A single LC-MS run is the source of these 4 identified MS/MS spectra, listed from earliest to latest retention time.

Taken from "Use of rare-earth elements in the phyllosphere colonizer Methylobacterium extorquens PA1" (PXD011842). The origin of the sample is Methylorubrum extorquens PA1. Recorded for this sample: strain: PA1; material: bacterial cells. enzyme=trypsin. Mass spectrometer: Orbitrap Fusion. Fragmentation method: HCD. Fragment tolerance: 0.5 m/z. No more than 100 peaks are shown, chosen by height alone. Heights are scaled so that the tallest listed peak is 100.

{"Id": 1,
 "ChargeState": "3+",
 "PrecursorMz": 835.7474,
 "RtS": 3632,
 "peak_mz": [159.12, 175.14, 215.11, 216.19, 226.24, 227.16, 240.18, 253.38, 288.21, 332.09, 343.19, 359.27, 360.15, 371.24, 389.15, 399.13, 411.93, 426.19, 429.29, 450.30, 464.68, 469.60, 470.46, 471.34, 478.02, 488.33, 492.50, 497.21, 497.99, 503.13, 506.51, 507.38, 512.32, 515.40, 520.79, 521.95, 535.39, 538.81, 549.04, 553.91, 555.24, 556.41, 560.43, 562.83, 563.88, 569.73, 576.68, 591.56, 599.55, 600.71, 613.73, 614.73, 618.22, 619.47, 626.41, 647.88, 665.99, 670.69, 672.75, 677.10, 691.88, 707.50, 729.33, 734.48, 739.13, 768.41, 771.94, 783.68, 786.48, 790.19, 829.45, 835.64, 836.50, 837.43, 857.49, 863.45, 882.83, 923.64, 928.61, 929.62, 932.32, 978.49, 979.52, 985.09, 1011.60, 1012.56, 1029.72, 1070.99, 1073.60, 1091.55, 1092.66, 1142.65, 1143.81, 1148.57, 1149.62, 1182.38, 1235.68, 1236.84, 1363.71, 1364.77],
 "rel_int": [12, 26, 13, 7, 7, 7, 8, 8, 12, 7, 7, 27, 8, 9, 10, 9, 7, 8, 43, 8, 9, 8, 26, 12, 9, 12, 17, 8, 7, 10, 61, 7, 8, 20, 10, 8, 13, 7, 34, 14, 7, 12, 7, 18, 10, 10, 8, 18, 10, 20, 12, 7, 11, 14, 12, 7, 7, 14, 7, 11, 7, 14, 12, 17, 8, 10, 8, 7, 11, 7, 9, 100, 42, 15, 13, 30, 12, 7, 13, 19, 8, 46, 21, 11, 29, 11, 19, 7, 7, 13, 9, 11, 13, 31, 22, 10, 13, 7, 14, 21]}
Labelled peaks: y1 (175.14), y2 (288.21), y3 (359.27), y4 (488.33), y5 (619.47), y6 (734.48), y7 (863.45), y8 (978.49), y9 (1091.55), y10 (1148.57), y11 (1235.68), y13 (1363.71), y14++ (739.13), b4 (470.46), b8 (786.48), b9 (857.49), b9++ (429.29), b10 (928.61), b11 (1029.72), b11++ (515.40), b12 (1142.65), b13++ (600.71), b8-H2O (768.41), b11-H2O (1011.60), y3 isotope (360.15), y8 isotope (979.52), y9 isotope (1092.66), y10 isotope (1149.62), y11 isotope (1236.84)
Best candidate: IREATSAGAATIGASGLDEDMEAIR 0.99
Precursor mass error: +1.1 ppm

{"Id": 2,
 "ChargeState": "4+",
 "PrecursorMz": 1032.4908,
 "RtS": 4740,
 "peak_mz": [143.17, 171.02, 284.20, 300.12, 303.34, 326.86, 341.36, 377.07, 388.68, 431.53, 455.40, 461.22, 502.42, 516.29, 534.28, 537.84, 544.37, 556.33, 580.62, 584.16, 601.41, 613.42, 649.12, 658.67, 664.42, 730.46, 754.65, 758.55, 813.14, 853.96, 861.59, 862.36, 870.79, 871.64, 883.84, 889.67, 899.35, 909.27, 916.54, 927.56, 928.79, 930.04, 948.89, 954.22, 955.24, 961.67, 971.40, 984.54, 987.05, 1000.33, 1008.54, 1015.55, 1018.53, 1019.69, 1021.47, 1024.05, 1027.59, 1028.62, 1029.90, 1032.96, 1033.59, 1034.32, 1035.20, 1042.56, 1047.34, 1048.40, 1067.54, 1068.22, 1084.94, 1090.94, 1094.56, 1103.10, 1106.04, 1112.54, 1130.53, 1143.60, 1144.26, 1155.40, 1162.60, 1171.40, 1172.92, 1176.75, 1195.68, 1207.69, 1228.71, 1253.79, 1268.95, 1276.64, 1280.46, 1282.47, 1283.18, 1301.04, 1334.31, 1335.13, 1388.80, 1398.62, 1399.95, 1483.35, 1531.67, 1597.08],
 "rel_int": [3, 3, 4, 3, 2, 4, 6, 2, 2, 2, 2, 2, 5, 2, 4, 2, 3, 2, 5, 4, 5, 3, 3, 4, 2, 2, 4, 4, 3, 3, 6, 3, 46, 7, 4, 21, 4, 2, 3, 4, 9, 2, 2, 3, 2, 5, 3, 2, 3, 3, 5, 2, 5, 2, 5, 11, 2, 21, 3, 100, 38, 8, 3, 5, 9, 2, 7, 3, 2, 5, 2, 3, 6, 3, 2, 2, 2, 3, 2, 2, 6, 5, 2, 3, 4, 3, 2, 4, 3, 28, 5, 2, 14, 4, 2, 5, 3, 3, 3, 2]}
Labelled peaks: y3 (341.36), y10 (1094.56), y16++ (870.79), y18++ (984.54), y24+++ (889.67), y25++ (1398.62), b3 (300.12), b5 (502.42), b6 (601.41), b7 (730.46), b9 (916.54), b11 (1130.53), b11-H2O (1112.54), a2 (143.17)
Best candidate: VAESDVEEGLTSDEPDLEEDLDPRPPVVTIMGHVDHGK 0.90
Precursor mass error: +0.4 ppm

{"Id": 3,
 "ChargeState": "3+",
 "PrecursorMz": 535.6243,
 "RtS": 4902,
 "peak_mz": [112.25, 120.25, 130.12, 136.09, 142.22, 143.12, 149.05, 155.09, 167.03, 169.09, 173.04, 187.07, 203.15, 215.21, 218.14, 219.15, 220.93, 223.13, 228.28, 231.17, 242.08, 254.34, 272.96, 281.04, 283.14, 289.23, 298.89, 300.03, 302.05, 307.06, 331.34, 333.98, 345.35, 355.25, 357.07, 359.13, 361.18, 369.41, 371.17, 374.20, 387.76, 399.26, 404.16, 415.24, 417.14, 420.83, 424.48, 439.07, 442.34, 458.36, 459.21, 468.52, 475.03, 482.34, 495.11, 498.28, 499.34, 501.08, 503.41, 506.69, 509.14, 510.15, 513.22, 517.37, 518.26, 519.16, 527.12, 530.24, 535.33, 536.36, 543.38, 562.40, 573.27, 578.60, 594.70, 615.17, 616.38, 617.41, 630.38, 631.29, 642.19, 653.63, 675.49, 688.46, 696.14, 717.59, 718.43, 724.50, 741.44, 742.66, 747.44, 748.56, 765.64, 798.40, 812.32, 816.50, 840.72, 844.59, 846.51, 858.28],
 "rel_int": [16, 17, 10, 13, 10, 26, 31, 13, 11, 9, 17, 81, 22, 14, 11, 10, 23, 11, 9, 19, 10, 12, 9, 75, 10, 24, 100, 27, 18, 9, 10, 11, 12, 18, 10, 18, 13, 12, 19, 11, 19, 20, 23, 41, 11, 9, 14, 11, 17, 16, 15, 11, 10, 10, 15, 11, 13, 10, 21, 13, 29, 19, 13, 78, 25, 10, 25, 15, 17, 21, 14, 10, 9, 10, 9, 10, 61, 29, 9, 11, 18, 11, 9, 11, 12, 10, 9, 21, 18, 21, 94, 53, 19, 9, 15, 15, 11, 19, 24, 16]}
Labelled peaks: y2 (218.14), y3 (289.23), y4 (404.16), y5 (517.37), y6 (616.38), y7 (747.44), y8 (846.51), y14++ (696.14), b2 (215.21), b7 (688.46), y5-H2O (499.34), a2 (187.07), y5 isotope (518.26), y6 isotope (617.41), y7 isotope (748.56)
Best candidate: TLTAVDSAVMVIDAAK 0.99
Precursor mass error: +1.2 ppm

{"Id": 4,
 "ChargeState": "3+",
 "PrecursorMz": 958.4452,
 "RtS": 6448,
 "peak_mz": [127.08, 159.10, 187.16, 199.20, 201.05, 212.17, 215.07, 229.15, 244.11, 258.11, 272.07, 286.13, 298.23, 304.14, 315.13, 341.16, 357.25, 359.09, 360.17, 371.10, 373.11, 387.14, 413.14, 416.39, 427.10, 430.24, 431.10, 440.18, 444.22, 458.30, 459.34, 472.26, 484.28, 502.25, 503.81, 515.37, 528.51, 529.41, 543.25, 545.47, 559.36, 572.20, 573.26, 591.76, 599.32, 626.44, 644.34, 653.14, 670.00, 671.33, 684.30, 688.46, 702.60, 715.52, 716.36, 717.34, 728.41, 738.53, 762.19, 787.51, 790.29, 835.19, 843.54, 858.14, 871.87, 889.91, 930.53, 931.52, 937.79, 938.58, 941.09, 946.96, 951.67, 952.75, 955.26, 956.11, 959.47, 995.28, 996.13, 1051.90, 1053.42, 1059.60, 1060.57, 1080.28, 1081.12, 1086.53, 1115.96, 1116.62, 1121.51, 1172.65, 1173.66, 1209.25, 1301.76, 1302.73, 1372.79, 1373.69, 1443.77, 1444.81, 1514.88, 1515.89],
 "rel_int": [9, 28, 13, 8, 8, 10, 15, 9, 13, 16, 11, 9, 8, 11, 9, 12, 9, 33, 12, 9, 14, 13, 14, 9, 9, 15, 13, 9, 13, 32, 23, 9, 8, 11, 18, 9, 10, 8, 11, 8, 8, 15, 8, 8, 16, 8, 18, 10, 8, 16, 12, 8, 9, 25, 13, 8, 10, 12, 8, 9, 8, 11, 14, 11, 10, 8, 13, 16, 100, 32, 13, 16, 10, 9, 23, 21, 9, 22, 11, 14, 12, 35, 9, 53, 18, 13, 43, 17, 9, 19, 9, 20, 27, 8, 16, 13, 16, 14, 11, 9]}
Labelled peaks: y3 (459.34), y7 (843.54), y8 (930.53), y9 (1059.60), y10 (1172.65), y11 (1301.76), y12 (1372.79), y13 (1443.77), y14 (1514.88), y17++ (937.79), y18++ (995.28), y19++ (1051.90), y20++ (1080.28), y21++ (1115.96), b4 (387.14), b5 (458.30), b6 (644.34), b6-H2O (626.44), a5 (430.24), Imm-W (159.10), y9 isotope (1060.57), y10 isotope (1173.66), y11 isotope (1302.73), y12 isotope (1373.69), y13 isotope (1444.81), y14 isotope (1515.89)
Best candidate: GDVDAWAGLDPMMAAAEIESGDVLFHR 0.99
Precursor mass error: -0.8 ppm